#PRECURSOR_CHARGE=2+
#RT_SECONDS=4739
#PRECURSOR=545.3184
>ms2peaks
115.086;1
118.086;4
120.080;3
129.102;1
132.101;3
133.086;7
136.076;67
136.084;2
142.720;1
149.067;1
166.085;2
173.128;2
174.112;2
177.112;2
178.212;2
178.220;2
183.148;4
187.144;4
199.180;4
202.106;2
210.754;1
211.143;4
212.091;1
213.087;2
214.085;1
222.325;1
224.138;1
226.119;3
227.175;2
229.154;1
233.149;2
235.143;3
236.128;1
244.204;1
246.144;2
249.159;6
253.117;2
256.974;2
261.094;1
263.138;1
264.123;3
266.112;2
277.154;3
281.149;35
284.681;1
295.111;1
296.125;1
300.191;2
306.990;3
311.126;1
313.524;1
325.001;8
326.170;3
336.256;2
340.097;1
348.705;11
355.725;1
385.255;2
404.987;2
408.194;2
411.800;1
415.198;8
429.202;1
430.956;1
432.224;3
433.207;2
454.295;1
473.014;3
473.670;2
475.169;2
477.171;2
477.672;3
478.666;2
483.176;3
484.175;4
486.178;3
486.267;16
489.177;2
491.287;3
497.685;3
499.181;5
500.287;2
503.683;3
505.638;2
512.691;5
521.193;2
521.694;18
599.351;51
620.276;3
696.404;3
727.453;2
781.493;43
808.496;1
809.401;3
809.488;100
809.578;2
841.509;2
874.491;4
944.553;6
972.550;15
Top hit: RTLDLPIYV (0.99)
Calculated mass: 1088.6230 Da | Matched intensity: 65% | Bond coverage: 5 of 8 | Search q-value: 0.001 | Protein match: Coatomer subunit alpha (COPA, P53621) | Residues: 562-570 | Species: Homo sapiens | Stretches of unproven order: R1-D4
Fragment ions:
| m/z | ion |
|---|---|
| 118.086 | y1 |
| 281.149 | y2 |
| 491.287 | y4 |
| 486.267 | b4 |
| 599.351 | b5 |
| 696.404 | b6 |
| 348.705 | b6 2+ |
| 809.488 | b7 |
| 972.550 | b8 |
| 263.138 | y2-H2O |
| 781.493 | a7 |
| 944.553 | a8 |
| 183.148 | internal LP-CO |
| 211.143 | internal LP |
| 249.159 | internal IY-CO |
| 277.154 | internal IY |
| 326.170 | internal DLP |
| 136.076 | imm Y |

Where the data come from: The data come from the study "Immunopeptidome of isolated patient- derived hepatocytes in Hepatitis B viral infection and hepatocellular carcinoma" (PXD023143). The biological material was derived from Homo sapiens. Experimental condition: extract: HLA-I bound peptides (immunoprecipitation). The peptides were analyzed without enzymatic digestion. Measured on Orbitrap Fusion Lumos (HCD).